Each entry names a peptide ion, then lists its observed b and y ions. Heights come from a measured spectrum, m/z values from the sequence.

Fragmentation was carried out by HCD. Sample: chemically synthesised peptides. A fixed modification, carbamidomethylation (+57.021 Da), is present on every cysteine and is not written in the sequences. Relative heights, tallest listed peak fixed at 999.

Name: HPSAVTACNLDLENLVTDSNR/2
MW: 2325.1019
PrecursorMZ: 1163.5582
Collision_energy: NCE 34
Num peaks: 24
175.119 104 y1
235.119 999 b2
376.194 286 y3
393.188 38 b4
491.221 45 y4
492.257 45 b5
592.269 110 y5
691.337 68 y6
804.421 44 y7
918.451 101 b17++
918.464 101 y8
1047.506 73 y9
1095.029 22 y20++
1160.591 185 y10
1166.526 31 b11
1275.618 117 y11
1388.702 35 y12
1502.745 57 y13
1662.775 72 y14
1733.812 75 y15
1734.848 65 b16
1834.860 122 y16
1835.896 105 b17
1933.928 28 y17

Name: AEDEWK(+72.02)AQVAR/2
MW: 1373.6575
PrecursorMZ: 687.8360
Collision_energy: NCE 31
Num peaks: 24
175.119 356 y1
201.087 442 b2
246.156 264 y2
316.114 346 b3
345.224 189 y3
372.722 26 y6++
445.157 157 b4
465.761 84 y7++
473.283 373 y4
530.283 20 y8++
544.320 999 y5
565.262 5 b9++
587.796 33 y9++
631.236 111 b5
652.318 23 y10++
744.436 878 y6
831.352 45 b6
902.389 32 b7
930.516 474 y7
1030.448 9 b8
1059.558 186 y8
1129.516 26 b9
1174.585 298 y9
1200.553 4 b10

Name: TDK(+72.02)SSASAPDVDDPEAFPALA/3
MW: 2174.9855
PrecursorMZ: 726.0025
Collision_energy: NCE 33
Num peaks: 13
203.139 607 y2
217.082 59 b2
274.176 65 y3
371.229 999 y4
417.198 322 b3
459.214 129 b9++
504.230 171 b4
518.297 217 y5
662.299 191 b6
749.331 194 b7
815.430 119 y8
820.368 357 b8
1032.448 115 b10

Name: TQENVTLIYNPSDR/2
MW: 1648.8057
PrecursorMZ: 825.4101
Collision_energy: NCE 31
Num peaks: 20
175.119 618 y1
230.114 642 b2
290.146 41 y2
359.156 208 b3
377.178 38 y3
432.714 21 y7++
473.199 154 b4
474.231 501 y4
572.267 305 b5
588.274 343 y5
751.337 758 y6
786.399 8 b7
864.421 591 y7
899.483 13 b8
977.505 351 y8
1078.553 999 y9
1176.589 68 b10
1177.621 223 y10
1291.664 254 y11
1420.707 185 y12

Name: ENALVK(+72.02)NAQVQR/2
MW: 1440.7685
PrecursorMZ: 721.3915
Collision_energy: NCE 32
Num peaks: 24
175.119 213 y1
244.093 263 b2
303.178 214 y2
315.130 689 b3
364.203 18 b6++
402.246 175 y3
421.224 2 b7++
428.214 432 b4
458.254 37 y7++
507.788 33 y8++
527.282 66 b5
530.305 208 y4
564.330 5 y9++
570.306 5 b10++
601.342 180 y5
715.385 576 y6
727.398 26 b6
912.479 16 b8
915.501 999 y7
1014.569 736 y8
1040.537 2 b9
1127.653 195 y9
1139.605 6 b10
1198.690 71 y10

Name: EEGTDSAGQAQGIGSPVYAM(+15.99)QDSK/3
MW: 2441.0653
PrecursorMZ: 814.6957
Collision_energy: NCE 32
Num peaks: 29
147.113 803 y1
175.090 61 y3++
234.145 527 y2
239.119 95 y4++
259.092 257 b2
316.114 63 b3
348.155 283 y6++
349.172 239 y3
429.687 25 y7++
477.230 235 y4
479.221 40 y8++
527.747 999 y9++
532.189 101 b5
624.266 471 y5
656.316 117 y12++
690.258 73 b7
695.303 842 y6
858.366 982 y7
875.338 293 b9
946.375 378 b10
957.435 115 y8
1054.487 854 y9
1074.433 278 b11
1092.497 116 y22++
1131.455 152 b12
1141.519 92 y10
1198.541 647 y11
1301.560 103 b14
1368.646 100 y13

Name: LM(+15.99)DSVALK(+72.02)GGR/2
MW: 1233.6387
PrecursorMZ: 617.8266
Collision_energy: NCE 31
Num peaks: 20
175.119 999 y1
232.140 27 y2
261.127 290 b2
289.162 599 y3
376.154 359 b3
430.253 87 y8++
463.186 91 b4
473.749 28 b8++
489.278 533 y4
502.260 236 b9++
562.254 8 b5
602.362 176 y5
633.291 18 b6
673.399 721 y6
772.468 234 y7
859.500 263 y8
974.527 725 y9
1003.513 53 b9
1060.534 48 b10
1121.562 46 y10